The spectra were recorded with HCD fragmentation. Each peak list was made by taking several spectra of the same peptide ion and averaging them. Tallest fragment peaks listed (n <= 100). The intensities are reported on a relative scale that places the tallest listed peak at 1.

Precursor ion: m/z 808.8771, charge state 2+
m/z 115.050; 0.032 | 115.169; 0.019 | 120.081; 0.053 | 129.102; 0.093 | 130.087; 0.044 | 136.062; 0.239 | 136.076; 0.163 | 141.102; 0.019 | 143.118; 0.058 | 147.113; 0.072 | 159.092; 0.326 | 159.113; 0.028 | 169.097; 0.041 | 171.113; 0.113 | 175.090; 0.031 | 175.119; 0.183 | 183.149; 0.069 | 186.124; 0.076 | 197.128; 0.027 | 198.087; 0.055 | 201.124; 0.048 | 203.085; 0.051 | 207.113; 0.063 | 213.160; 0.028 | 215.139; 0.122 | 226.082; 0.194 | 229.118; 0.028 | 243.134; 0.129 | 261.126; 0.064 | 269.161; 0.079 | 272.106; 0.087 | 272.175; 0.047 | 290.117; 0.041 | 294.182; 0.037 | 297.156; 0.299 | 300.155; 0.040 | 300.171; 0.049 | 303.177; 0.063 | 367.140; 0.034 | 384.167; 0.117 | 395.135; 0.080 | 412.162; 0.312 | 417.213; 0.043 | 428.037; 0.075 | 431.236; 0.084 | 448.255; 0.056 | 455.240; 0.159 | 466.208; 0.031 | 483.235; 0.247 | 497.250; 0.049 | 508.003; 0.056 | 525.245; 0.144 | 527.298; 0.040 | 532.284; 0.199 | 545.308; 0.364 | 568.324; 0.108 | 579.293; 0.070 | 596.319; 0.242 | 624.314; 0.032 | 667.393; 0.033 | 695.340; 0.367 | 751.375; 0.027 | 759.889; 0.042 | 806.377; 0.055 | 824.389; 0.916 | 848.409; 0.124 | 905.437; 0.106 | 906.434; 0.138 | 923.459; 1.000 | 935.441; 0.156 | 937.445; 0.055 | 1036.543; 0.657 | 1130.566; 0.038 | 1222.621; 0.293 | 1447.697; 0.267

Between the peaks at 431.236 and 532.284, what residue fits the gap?
Taking the difference yields 101.048, in agreement with threonine (T), residue mass 101.048.

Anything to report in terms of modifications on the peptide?
Yes, phosphorylation on S2.

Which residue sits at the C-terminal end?
It is arginine (R).

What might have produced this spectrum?
#1 VS[Phospho]QWLVEYTQQR, near certain, 99%

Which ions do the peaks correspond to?
136.076: immonium Y
159.092: immonium W
169.097: b2-H3PO4+
175.119: y1+
201.124: internal-VE-CO
213.160: internal-LV
229.118: internal-VE
272.175: internal-WL-CO
297.156: b3-H3PO4+
300.171: internal-WL
303.177: y2+
367.140: a3+
395.135: b3+
431.236: y3+
483.235: b4-H3PO4+
527.298: internal-QWLV
532.284: y4+
596.319: b5-H3PO4+
695.340: y5+
759.889: p-H3PO4++
806.377: y6-H2O+
824.389: y6+
906.434: y7-NH3+
923.459: y7+
1036.543: y8+
1222.621: y9+